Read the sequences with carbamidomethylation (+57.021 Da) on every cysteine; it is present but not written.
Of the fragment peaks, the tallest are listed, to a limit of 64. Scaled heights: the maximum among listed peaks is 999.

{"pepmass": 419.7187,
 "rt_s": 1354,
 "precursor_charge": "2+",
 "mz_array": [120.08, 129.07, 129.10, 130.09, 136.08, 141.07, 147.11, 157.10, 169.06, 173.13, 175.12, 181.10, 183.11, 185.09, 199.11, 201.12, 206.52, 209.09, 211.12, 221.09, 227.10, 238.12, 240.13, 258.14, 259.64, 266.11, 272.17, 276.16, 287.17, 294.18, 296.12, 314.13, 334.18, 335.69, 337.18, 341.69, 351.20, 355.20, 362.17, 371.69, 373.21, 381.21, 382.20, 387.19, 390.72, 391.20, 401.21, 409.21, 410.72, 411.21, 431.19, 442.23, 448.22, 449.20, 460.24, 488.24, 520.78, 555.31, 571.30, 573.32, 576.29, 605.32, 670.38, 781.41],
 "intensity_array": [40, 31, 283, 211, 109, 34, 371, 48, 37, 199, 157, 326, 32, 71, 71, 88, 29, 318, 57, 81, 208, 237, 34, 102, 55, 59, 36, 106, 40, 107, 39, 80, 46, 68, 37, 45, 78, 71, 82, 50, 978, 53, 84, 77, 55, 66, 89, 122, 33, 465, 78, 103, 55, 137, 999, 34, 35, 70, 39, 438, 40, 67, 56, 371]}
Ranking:
- GE[-18.0106]PLSPEK: good
Modified residues: dehydration on E2
Mass error: -0.5 ppm
Bonds covered: 7 of 7
Protein match: Immunoglobulin mu heavy chain (P0DOX6)
Neutral mass: 837.423 Da
Order taken from the database: none
Peak labels: 460.24 = y4+, 373.21 = y3+, 411.21 = precursor-NH3++, 573.32 = y5+, 781.41 = y7+, 147.11 = y1+, 181.10 = int. E[-18.0106]P-CO, 209.09 = int. E[-18.0106]P, 129.10 = y1-H2O+, 238.12 = a3+, 130.09 = y1-NH3+, 227.10 = int. PE, 173.13 = int. LS-CO, 409.21 = int. E[-18.0106]PLS, 276.16 = y2+, 442.23 = y4-H2O+, 258.14 = y2-H2O+, 201.12 = int. LS, 382.20 = y7-H2O++, 314.13 = int. SPE, 185.09 = int. SP, 199.11 = int. PE-CO, 355.20 = y3-H2O+, 555.31 = y5-H2O+, 335.69 = y6++, 391.20 = y7++, 266.11 = b3+, 670.38 = y6+, 448.22 = b5-H2O+, 157.10 = int. SP-CO, 287.17 = y5++, 296.12 = int. SPE-H2O, 169.06 = b2+, 141.07 = a2+, 410.72 = precursor-H2O++, 183.11 = int. LS-H2O

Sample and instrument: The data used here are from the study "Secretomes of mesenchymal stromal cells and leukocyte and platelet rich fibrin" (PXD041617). Species sampled: Homo sapiens. The protease here was trypsin. Peptides were fragmented with HCD and the spectra were recorded on LTQ Orbitrap Elite.